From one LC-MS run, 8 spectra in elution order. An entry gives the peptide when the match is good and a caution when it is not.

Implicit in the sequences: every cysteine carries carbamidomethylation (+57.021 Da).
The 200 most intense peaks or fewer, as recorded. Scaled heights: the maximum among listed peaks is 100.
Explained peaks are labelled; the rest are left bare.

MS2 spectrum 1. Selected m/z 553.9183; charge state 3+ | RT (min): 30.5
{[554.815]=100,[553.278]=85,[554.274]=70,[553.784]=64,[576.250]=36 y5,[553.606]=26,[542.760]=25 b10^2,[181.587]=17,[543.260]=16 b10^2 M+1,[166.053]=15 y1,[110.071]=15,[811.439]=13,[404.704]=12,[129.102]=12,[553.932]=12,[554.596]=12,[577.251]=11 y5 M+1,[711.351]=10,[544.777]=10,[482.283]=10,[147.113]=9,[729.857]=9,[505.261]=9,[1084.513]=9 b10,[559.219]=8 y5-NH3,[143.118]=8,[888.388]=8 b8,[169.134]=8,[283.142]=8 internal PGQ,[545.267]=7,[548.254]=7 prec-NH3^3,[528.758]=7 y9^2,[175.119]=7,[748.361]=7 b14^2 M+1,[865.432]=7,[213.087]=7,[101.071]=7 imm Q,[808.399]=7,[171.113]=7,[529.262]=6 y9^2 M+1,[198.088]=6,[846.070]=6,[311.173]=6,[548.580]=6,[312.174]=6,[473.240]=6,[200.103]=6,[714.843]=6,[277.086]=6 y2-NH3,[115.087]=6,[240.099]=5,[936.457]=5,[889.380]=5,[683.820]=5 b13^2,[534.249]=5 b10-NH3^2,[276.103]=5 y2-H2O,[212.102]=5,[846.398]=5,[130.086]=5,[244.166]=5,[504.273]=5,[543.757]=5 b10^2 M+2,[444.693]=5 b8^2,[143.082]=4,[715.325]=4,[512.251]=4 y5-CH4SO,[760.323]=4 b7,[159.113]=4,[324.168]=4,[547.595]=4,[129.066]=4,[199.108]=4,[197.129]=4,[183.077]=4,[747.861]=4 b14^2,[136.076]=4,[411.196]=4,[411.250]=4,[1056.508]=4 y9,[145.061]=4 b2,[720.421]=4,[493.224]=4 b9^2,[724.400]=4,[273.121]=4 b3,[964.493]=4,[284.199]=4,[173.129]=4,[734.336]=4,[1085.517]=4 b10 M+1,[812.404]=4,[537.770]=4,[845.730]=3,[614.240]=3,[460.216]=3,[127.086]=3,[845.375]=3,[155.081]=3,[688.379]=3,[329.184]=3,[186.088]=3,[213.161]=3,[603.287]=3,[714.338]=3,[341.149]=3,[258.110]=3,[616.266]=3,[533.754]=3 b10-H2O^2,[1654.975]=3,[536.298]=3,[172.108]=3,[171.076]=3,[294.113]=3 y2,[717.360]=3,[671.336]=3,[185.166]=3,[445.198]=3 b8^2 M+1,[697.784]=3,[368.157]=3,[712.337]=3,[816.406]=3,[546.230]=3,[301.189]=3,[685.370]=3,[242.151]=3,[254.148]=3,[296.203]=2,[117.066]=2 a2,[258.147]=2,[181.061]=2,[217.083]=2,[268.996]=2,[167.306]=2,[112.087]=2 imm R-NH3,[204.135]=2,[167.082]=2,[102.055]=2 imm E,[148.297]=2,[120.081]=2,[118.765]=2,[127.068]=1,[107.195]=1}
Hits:
#1 SGQSEDRQPVPGQQM[Oxidation] - very high, 99%

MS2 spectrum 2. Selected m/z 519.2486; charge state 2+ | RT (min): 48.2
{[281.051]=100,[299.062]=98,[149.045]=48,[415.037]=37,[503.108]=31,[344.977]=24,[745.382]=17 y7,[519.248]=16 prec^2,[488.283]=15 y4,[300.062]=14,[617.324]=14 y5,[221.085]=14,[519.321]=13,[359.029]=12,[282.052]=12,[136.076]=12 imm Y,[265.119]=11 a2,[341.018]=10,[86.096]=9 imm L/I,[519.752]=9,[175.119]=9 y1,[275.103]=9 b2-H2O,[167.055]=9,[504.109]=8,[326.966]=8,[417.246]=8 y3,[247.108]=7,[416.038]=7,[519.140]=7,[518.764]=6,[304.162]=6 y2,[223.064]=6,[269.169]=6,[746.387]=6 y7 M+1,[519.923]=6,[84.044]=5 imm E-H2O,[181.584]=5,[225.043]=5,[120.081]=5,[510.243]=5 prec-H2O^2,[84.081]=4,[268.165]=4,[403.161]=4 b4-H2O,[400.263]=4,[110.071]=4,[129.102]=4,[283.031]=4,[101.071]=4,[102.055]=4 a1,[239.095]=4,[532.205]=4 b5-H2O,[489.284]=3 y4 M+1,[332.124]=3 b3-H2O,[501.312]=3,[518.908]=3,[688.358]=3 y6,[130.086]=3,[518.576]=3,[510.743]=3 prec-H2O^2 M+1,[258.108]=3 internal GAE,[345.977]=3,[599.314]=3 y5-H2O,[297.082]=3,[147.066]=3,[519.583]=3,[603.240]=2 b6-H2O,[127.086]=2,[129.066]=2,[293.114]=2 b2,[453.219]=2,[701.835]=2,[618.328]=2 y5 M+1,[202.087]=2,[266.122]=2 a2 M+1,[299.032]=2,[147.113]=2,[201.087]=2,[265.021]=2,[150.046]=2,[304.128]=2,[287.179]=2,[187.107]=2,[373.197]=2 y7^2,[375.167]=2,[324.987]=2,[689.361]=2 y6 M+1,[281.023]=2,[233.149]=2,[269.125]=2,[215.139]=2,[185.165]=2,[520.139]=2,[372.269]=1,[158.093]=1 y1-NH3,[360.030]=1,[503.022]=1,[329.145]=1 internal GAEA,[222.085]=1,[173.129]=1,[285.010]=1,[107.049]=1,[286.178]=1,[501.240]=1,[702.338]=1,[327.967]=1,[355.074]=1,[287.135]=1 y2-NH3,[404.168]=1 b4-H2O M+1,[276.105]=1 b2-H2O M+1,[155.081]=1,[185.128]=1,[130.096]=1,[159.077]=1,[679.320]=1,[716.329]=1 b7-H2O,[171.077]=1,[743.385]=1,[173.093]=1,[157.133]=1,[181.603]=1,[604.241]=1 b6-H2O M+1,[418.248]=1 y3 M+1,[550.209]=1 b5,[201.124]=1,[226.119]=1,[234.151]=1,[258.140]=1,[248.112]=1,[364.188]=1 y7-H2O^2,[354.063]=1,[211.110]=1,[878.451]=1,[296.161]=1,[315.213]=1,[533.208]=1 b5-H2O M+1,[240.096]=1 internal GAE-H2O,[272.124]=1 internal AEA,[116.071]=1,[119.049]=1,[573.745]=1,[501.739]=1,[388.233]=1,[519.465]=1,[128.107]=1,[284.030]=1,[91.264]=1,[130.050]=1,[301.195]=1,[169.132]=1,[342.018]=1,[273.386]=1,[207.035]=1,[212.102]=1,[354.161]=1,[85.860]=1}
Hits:
#1 EYGAEALER - very high, 99%

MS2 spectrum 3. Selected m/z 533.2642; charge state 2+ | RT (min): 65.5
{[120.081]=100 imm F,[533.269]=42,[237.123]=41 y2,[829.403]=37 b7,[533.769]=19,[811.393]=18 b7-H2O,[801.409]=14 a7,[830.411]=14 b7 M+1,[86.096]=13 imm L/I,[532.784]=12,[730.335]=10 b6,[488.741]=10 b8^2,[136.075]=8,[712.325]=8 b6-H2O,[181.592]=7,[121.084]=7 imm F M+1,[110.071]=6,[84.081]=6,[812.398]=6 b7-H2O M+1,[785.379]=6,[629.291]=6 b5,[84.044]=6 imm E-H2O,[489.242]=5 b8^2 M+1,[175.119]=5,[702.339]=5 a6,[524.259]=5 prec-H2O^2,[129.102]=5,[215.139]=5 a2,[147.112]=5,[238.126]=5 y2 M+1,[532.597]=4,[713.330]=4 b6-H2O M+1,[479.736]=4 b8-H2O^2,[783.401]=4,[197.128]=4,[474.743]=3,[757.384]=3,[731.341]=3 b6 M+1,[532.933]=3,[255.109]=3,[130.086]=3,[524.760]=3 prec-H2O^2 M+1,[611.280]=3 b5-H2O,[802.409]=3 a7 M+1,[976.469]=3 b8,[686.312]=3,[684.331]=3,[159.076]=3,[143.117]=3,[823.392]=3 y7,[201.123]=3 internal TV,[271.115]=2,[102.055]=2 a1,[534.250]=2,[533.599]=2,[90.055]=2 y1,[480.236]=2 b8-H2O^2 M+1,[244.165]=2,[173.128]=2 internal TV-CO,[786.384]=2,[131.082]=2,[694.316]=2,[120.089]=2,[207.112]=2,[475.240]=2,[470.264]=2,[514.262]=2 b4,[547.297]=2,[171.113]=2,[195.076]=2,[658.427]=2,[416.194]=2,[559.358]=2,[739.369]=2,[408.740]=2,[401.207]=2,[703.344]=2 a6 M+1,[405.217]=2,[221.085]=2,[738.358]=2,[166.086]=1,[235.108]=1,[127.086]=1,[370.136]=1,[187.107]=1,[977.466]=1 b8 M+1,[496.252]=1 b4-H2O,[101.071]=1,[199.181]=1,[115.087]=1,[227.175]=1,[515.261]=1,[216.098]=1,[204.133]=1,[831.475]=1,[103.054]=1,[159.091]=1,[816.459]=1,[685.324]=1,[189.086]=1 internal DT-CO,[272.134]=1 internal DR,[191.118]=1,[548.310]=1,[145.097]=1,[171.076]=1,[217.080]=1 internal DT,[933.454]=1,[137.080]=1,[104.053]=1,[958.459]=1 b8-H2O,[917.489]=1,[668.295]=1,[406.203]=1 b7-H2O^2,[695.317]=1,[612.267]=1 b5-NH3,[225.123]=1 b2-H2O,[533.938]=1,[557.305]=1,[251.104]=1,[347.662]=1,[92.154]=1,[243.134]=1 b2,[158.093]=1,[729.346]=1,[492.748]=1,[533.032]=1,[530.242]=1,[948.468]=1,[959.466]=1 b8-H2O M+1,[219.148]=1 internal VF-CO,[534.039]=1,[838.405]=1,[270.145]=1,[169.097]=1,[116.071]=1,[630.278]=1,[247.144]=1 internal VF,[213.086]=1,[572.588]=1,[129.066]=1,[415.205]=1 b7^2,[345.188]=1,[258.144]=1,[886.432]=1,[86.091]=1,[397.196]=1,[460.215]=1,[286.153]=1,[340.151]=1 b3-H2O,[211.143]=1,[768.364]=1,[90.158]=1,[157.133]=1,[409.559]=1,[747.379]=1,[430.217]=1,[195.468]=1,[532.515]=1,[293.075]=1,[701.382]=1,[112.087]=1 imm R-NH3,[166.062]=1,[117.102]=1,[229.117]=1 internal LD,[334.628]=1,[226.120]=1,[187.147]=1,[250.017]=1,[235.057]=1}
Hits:
#1 ELDRDTVFA - very high, 99%

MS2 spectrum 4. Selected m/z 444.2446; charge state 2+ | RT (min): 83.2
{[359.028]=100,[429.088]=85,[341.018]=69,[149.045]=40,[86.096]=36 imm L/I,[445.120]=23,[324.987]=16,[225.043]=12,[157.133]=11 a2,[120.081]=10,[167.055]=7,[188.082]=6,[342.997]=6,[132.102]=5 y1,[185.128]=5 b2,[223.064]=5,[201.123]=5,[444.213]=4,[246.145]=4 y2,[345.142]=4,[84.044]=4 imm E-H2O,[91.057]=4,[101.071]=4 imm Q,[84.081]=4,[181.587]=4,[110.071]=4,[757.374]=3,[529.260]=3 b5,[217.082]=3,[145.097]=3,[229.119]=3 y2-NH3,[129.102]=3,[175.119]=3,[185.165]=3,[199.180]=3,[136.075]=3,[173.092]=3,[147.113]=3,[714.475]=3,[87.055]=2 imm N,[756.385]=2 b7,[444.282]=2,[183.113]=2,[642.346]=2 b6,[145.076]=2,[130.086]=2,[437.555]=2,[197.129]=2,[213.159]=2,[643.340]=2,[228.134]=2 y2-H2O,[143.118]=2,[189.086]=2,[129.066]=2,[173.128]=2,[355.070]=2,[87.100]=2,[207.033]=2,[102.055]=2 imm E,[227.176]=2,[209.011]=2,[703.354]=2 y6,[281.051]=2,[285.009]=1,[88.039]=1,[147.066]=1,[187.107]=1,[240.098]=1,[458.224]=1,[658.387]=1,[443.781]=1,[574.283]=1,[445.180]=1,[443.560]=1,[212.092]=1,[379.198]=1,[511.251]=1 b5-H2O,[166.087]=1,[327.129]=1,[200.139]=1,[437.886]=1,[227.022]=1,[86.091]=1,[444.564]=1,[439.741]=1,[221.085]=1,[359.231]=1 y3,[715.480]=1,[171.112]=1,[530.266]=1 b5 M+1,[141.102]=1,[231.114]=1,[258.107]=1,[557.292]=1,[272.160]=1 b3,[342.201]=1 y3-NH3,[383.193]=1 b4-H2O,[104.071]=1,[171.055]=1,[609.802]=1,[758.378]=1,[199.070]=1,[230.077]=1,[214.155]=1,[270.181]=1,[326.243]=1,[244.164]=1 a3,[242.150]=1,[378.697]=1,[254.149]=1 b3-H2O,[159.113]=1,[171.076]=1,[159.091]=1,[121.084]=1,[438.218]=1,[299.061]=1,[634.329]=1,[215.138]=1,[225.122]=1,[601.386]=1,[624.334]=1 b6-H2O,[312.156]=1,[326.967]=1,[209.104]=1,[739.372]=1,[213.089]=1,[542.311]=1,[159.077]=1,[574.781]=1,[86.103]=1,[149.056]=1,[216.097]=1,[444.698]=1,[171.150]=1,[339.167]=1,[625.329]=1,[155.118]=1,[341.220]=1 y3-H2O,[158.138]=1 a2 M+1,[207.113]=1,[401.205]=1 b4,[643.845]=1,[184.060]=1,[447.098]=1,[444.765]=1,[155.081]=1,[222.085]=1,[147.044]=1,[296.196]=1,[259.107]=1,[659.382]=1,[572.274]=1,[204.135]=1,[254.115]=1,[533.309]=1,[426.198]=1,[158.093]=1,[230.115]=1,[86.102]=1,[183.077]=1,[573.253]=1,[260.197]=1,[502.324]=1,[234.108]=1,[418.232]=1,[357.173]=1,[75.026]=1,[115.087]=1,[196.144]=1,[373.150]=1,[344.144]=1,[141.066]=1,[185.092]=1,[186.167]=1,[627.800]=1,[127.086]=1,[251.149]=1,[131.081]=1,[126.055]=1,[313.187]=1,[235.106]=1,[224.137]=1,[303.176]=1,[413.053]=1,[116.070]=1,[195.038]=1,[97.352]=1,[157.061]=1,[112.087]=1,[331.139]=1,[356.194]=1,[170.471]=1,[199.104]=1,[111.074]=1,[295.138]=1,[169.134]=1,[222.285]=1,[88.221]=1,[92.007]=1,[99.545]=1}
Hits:
#1 ALSEQINI - low, 40%

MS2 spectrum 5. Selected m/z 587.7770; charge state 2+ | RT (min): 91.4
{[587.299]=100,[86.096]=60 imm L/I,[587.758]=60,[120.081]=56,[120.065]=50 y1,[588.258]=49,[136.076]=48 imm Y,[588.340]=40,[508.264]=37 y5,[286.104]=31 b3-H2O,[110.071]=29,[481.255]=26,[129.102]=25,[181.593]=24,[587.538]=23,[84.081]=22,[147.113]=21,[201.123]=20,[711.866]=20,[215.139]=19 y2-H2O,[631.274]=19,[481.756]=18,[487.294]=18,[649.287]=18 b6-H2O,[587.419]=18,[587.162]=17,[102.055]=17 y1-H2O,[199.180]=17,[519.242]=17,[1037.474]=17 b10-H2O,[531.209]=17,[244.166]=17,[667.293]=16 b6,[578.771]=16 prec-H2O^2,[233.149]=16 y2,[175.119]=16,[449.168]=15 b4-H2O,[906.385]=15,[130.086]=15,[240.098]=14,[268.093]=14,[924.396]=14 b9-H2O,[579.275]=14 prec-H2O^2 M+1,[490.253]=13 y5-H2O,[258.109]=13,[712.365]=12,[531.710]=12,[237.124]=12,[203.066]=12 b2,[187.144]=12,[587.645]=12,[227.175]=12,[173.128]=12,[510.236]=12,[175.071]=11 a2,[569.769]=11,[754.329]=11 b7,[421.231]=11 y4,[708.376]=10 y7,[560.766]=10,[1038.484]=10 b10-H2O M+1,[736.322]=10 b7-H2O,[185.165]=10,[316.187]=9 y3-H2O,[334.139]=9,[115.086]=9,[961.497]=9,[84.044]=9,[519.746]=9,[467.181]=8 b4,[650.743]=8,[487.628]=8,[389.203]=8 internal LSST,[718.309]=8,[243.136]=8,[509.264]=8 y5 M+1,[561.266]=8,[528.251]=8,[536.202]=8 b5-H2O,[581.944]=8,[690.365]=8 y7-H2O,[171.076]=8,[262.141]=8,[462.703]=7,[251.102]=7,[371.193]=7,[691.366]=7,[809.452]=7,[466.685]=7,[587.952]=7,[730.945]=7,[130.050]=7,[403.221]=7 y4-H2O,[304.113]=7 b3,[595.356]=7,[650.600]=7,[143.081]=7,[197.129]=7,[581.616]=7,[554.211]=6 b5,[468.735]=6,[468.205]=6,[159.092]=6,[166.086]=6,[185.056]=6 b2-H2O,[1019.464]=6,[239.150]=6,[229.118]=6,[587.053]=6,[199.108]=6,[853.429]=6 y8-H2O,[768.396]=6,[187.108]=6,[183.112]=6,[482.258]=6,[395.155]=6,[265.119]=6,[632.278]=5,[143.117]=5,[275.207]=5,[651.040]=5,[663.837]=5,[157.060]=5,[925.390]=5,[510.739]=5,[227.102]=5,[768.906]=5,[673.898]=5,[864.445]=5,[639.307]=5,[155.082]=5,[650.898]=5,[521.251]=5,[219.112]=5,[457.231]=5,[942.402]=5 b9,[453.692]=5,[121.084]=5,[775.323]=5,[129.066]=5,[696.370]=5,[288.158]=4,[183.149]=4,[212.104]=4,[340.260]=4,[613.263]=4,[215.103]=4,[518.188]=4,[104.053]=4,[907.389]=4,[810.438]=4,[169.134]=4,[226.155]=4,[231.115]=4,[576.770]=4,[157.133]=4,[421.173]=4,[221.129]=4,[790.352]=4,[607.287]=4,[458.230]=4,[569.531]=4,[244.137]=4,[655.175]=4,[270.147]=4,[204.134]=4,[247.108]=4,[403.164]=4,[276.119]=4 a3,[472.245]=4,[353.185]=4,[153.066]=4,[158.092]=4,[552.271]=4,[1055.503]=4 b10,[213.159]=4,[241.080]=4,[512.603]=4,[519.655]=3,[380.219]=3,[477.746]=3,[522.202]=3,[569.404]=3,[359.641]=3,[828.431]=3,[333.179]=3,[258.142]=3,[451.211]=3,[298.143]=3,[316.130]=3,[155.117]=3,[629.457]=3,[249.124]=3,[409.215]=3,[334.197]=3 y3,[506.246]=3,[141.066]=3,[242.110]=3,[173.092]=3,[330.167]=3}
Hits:
#1 DSTYSLSSTLT - very high, 99%

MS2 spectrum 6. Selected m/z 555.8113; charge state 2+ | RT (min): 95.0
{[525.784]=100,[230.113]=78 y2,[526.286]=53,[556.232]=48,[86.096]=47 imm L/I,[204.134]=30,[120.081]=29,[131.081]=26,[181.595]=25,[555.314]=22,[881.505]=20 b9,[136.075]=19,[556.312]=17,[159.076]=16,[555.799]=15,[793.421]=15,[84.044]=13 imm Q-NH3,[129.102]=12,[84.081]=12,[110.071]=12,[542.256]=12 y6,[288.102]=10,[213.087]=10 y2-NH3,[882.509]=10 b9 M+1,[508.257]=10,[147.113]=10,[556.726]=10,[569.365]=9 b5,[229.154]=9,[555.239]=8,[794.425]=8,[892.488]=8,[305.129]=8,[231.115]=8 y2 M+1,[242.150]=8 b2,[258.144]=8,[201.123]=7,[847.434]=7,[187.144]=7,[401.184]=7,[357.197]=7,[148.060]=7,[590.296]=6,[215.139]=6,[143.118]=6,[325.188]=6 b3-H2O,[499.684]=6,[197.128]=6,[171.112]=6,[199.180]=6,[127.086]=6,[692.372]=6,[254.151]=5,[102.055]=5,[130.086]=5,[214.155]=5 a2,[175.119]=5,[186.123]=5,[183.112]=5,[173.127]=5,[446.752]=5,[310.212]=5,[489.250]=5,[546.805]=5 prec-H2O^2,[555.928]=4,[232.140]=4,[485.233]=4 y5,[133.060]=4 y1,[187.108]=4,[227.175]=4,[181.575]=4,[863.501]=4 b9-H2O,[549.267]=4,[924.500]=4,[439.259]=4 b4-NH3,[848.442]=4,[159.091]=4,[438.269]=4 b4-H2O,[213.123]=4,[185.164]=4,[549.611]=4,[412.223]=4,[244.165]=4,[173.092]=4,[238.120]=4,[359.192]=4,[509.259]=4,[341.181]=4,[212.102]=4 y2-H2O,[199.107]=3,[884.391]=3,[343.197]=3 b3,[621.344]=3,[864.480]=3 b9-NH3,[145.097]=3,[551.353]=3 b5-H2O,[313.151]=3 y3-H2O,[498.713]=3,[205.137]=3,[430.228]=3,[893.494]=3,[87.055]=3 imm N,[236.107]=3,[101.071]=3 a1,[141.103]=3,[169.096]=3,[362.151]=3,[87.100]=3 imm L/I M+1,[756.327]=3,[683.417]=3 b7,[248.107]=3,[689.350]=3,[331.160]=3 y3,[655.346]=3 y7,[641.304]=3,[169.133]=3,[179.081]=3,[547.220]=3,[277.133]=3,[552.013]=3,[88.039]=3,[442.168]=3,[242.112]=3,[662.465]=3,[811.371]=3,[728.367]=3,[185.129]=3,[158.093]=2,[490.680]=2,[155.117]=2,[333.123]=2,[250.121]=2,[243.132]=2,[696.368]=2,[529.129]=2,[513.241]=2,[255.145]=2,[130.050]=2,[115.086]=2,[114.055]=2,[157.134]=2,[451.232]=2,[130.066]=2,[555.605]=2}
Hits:
#1 QLTLLGGPTPN - very high, 99%

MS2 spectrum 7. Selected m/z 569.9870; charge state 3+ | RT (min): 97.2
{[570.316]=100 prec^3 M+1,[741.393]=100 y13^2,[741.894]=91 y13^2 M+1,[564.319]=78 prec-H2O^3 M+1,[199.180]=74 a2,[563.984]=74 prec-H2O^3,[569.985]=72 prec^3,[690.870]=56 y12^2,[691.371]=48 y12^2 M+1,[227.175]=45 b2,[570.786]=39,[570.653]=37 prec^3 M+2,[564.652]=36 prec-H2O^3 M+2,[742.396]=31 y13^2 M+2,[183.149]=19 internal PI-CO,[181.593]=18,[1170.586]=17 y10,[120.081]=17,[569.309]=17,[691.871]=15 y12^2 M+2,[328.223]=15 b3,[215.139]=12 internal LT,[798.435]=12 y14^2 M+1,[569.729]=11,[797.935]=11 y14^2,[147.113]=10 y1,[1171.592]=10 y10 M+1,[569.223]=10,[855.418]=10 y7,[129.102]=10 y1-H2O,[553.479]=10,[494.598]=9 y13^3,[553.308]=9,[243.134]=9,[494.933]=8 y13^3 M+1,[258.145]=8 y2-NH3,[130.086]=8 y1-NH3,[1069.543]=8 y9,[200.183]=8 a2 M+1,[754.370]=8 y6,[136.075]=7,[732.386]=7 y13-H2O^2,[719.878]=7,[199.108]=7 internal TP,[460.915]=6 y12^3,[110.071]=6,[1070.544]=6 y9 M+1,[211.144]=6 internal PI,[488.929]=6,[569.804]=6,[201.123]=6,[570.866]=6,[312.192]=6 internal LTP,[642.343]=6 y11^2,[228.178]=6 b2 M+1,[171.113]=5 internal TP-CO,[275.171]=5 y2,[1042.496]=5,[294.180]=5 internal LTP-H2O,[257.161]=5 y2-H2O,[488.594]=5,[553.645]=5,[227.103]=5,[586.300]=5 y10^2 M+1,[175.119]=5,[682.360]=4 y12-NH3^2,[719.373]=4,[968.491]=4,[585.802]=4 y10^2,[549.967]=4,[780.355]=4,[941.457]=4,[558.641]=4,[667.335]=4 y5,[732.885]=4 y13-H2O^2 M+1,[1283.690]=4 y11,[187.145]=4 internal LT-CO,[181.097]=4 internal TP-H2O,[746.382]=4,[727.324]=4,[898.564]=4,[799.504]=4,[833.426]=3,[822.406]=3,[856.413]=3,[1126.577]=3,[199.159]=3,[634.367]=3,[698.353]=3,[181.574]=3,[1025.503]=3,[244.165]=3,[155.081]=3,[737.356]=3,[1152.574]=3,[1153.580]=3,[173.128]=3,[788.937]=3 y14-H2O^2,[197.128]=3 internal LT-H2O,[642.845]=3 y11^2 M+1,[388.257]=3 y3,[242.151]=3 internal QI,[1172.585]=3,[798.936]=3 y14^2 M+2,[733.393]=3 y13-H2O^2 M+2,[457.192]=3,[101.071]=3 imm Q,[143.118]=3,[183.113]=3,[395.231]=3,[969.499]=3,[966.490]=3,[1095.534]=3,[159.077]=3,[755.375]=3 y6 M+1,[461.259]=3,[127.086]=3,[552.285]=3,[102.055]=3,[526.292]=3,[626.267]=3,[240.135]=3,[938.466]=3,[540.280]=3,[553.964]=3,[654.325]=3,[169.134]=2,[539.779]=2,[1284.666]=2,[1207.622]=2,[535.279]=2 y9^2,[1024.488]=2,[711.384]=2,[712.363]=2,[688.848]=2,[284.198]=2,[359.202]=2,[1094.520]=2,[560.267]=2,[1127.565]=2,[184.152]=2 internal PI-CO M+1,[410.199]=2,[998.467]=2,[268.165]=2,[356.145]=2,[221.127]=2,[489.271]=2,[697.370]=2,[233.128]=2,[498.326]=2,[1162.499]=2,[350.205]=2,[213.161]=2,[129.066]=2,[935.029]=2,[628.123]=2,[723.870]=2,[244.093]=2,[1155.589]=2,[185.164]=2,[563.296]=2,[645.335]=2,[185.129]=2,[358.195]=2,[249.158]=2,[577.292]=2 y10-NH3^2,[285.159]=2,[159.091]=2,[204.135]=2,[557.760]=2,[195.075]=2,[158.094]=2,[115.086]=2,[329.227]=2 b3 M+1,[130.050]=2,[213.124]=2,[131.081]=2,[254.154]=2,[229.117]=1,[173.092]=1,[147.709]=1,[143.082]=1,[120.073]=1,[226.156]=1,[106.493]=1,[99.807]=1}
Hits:
#1 LLTPITTLTSEQIQK, carrying a sodium ion in place of a proton (+21.982 Da) at an undetermined site - high, 90%

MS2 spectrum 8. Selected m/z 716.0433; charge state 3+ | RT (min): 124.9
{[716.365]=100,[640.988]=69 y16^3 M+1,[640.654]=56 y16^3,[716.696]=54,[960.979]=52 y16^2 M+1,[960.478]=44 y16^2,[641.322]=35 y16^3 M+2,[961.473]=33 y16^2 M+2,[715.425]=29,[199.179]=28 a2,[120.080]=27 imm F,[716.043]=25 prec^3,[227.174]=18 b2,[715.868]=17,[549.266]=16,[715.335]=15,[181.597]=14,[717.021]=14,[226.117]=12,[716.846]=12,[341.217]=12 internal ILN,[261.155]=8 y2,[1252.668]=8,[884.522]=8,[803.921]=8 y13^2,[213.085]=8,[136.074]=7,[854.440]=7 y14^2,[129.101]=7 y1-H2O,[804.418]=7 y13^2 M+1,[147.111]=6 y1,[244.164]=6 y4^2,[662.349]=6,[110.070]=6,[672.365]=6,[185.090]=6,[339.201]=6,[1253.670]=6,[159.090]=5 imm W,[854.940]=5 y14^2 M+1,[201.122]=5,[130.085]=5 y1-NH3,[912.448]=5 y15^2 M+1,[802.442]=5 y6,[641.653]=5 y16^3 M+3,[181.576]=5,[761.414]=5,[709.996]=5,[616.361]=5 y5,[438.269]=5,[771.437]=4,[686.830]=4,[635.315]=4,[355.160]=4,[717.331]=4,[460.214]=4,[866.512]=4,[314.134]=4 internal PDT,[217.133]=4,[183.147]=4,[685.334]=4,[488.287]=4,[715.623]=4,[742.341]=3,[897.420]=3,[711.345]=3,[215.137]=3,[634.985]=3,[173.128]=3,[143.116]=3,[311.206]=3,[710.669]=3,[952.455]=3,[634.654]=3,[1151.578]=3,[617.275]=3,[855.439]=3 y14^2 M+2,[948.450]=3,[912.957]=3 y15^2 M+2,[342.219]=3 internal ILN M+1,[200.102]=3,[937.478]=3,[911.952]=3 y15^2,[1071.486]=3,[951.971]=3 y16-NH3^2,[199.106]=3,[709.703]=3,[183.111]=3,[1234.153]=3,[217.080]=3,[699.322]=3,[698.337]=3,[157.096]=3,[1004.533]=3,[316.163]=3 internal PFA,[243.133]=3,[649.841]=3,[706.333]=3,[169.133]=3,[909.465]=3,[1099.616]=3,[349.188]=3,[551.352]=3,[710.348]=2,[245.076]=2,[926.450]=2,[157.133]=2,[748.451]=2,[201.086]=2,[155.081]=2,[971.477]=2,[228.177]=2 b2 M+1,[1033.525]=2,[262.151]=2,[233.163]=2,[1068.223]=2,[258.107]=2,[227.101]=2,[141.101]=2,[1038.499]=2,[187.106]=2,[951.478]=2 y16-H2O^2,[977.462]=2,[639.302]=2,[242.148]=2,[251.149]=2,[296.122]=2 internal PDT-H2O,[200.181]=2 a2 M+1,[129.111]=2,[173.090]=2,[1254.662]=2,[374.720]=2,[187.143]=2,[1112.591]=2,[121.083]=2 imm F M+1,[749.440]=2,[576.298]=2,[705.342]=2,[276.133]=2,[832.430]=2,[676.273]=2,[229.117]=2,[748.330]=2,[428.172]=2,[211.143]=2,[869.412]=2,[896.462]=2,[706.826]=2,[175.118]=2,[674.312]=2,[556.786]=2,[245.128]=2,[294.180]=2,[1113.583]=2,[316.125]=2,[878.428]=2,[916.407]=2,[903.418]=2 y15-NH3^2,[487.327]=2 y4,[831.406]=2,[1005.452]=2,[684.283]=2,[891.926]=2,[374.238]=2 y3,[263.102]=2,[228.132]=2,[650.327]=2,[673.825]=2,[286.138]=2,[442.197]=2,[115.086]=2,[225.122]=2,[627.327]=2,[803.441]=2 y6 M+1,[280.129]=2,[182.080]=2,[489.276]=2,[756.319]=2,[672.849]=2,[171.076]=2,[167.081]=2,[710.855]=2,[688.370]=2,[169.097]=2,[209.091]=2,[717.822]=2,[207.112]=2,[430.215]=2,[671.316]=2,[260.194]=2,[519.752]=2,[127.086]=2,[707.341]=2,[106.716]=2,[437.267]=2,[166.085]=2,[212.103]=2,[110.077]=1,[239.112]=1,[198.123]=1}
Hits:
#1 ILPDTPQEPFALWEILNK, carrying a sodium ion in place of a proton (+21.982 Da) at an undetermined site - high, 90%

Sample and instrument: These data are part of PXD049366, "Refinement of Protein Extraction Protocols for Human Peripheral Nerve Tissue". organism=Homo sapiens. Methods study comparing protein extraction protocols for fresh-frozen human sural nerve tissue: 8 M urea versus RIPA buffer, homogenised by Bioruptor sonication or Bullet Blender, plus a combined RIPA-then-urea Bullet Blender protocol. The combined protocol was also applied to different tissue amounts (0.6 to 10 mg) from the same nerve to find the minimum input giving consistent protein identification. The proteins had been digested by trypsin. Precursors were fragmented using HCD; instrument: Orbitrap Eclipse.